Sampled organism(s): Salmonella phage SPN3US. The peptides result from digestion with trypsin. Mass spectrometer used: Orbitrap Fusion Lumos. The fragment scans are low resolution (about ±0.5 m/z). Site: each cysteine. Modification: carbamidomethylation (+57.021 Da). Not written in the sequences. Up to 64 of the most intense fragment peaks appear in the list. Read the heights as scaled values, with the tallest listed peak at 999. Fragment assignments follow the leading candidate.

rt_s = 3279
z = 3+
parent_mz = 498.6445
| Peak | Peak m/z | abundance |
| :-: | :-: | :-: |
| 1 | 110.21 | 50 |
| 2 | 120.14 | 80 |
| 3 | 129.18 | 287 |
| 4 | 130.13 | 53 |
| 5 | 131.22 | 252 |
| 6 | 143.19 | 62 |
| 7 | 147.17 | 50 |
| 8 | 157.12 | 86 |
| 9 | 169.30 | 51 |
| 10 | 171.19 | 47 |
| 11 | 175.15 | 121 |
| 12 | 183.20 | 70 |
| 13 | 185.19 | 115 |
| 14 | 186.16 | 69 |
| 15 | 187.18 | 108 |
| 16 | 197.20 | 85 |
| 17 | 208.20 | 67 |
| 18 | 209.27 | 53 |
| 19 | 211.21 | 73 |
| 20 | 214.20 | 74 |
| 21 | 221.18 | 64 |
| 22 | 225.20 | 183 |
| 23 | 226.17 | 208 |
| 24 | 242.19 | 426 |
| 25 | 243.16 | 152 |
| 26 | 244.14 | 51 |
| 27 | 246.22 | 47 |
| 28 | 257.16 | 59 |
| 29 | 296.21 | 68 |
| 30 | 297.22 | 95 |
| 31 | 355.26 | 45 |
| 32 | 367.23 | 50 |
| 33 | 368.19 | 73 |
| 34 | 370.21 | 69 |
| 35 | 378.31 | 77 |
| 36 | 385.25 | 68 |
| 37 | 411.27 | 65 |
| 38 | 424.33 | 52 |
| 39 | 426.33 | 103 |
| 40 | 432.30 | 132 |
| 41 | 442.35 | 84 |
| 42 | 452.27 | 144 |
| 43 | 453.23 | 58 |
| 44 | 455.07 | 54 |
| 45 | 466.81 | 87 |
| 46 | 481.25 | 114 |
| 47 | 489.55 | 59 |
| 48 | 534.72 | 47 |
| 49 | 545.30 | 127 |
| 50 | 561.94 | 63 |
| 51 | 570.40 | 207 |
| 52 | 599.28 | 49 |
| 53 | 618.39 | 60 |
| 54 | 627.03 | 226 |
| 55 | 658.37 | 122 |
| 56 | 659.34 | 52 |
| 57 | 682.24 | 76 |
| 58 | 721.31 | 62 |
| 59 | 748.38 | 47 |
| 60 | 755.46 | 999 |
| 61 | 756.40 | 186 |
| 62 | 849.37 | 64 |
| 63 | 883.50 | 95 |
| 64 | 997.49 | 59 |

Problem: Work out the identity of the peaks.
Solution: 175.15 y1, 246.22 y2, 432.30 y4, 545.30 y5, 658.37 y6, 755.46 y7, 378.31 y7^2, 883.50 y8, 442.35 y8^2, 570.40 y11^2, 627.03 y12^2, 242.19 b2, 355.26 b3, 426.33 b4, 370.21 b7^2, 157.12 y1-18, 225.20 b2-17, 214.20 a2, 659.34 y6 iso1, 756.40 y7 iso1

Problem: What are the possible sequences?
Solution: LQIAANKPLLSVAR, probability 99%